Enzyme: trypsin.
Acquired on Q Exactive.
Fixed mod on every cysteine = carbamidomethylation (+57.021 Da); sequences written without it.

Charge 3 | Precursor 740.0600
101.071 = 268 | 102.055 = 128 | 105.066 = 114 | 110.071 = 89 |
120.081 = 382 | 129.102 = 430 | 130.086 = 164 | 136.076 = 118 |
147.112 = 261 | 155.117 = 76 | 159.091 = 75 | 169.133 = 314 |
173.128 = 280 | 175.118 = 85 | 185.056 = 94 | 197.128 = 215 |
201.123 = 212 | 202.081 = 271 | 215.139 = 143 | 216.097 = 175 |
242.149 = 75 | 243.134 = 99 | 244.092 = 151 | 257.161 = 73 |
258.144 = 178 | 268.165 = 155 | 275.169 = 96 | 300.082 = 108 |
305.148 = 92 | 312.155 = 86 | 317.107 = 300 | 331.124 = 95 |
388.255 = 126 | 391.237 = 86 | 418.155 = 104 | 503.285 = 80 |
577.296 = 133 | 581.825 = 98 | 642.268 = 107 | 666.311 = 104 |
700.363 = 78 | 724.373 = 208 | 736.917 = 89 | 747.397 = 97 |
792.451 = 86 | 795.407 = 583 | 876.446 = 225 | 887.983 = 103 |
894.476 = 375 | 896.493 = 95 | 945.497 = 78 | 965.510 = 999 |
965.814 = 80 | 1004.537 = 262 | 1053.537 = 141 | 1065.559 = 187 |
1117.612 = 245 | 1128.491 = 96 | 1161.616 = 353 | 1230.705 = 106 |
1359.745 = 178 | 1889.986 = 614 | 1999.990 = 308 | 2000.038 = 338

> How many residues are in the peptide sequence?
19 residues.

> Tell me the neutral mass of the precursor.
Neutral mass = 3 × (m/z − 1.00728) = 2217.158 Da.

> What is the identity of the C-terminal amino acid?
Lysine, i.e. K.

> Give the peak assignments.
147.11: y1; 275.17: y2; 388.26: y3; 503.29: y4; 747.40: y6; 876.45: y7; 1004.54: y8; 1117.61: y9; 1230.71: y10; 1359.75: y11; 736.92: y12++; 887.98: y15++; 1889.99: y16; 945.50: y16++; 201.12: b2; 129.10: y1-H2O; 130.09: y1-NH3; 257.16: y2-H2O; 258.14: y2-NH3; 792.45: y13-NH3++; 2000.04: y17-H2O; 312.16: b3-NH3; 173.13: a2; 331.12: int SQD; 418.16: int SQDS; 101.07: imm Q; 102.06: imm E

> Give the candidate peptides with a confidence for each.
1. LSQDSSQIELLKELMDLQK: confident, 99%

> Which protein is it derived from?
Ryanodine receptor 2 (Ryr2, E9Q401), residues 3957 to 3975.